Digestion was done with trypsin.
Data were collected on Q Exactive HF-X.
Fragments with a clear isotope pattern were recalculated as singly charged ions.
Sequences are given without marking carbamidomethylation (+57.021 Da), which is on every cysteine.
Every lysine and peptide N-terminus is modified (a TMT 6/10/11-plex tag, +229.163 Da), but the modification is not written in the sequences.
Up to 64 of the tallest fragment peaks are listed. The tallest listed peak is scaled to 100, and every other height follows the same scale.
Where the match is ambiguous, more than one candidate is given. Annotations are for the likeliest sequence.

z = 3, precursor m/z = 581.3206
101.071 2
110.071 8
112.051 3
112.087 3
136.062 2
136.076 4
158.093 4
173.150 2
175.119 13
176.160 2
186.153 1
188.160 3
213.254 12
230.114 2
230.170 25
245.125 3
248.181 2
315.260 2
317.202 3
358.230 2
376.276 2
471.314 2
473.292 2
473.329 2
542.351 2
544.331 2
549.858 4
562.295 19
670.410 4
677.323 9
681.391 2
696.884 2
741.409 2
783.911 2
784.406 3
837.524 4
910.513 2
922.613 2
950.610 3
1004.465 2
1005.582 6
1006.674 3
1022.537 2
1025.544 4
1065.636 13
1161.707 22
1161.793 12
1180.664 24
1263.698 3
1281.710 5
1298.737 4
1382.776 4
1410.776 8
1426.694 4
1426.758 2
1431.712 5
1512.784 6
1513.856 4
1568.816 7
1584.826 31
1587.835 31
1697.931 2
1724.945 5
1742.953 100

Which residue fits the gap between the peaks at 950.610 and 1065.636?
The gap comes to 115.026. The residue that fits is aspartate (D), residue mass 115.027.

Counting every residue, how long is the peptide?
11 residues long.

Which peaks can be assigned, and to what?
ion	m/z
y1 +R	175.119
y5	562.295
y6 +D	677.323
b1 +S	317.202
b3 +YK	837.524
b4 +L	950.610
b5 +D	1065.636
b6 +D	1180.664
b7 +T	1281.710
y1-NH3	158.093
y2-NH3	245.125
b7-H2O	1263.698
a4	922.613
Imm-Q	101.071
Imm-R-NH3	112.087
Imm-Y	136.076
whole tag	230.170

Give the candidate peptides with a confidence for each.
SYKLDDTQASR (confidence 0.99)